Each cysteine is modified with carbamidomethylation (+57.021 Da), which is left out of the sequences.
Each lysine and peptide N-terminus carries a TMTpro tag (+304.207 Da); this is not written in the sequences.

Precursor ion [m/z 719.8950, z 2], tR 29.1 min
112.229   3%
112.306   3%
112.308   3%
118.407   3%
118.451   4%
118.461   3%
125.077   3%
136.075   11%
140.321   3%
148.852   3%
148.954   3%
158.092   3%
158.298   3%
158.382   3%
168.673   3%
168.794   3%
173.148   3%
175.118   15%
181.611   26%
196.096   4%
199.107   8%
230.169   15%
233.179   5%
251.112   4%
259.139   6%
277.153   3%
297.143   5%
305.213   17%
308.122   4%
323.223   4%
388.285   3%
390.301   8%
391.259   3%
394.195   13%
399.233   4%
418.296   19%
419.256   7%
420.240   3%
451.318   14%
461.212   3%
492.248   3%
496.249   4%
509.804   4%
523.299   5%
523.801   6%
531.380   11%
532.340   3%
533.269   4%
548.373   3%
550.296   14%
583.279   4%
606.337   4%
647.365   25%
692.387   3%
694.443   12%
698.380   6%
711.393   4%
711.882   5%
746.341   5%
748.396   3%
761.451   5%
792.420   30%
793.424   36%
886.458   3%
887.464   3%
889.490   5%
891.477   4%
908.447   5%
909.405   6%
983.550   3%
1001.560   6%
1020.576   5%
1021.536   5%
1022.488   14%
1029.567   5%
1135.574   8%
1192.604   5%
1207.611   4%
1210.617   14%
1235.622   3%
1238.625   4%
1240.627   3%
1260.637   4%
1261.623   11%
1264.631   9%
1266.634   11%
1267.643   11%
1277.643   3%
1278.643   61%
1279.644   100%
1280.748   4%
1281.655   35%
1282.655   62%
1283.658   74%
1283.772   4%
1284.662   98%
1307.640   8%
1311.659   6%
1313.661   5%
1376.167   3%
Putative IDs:
- NIDFELDIR	likely
Observed mass: 1437.775 Da
Explained peaks:
mz,ion
158.092,y1-17
175.118,y1
305.213,whole tag
391.259,a1
419.256,b1
532.340,b2
647.365,b3
792.420,y6

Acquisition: This sample is of Homo sapiens origin. Experimental condition: material: Merkel cell carcinoma cells. The digest was prepared with trypsin. Instrument = Orbitrap Eclipse; fragmentation = HCD.